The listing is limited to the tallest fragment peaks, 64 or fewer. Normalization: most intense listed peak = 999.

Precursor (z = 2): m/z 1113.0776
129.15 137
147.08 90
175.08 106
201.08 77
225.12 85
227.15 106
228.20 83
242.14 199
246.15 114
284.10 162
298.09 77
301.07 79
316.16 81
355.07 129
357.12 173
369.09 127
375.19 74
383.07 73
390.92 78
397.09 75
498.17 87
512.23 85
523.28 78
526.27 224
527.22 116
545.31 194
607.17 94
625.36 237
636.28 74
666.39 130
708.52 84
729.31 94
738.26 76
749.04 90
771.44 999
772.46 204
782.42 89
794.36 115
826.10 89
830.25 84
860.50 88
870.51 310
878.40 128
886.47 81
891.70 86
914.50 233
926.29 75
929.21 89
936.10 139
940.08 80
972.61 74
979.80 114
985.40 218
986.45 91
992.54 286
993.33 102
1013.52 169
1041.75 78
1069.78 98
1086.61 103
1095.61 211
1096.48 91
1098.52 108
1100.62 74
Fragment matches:
147.08: y1 +K
246.15: y2 +V
375.19: y3 +E
545.31: y5 +GL
771.44: y7 +PE
870.51: y8 +V
1098.52: y10 +ID
826.10: y15++
936.10: y17++ +GY
992.54: y18++ +L
242.14: b2 +LQ
355.07: b3 +L
914.50: b8
1013.52: b9 +V
129.15: y1-H2O
225.12: b2-NH3
886.47: a8
782.42: b7-NH3 or y14++
985.40: y9 or a9
772.46: y7 13C
Potential peptides:
1. LQLGYSHDVNIDVPEGLEVK - confident, 99%
PTMs: none
Elemental formula: C99H157N25O33
Precursor error: +1.4 ppm
Share of listed intensity explained: 46%
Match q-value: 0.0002
From protein: Large ribosomal subunit protein uL6 (rplF, A0A147ITQ4)
Protein positions: 105-124

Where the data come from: The study's record names Rhizobium sp. Leaf68 and Sphingomonas sp. Leaf257. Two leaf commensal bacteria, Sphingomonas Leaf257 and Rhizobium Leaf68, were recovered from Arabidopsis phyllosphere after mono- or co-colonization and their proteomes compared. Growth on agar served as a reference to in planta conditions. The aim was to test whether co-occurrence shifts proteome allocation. Digestion was done with trypsin. Which instrument and fragmentation? Orbitrap Fusion and HCD. Expect fragment mass errors of up to 0.5 m/z.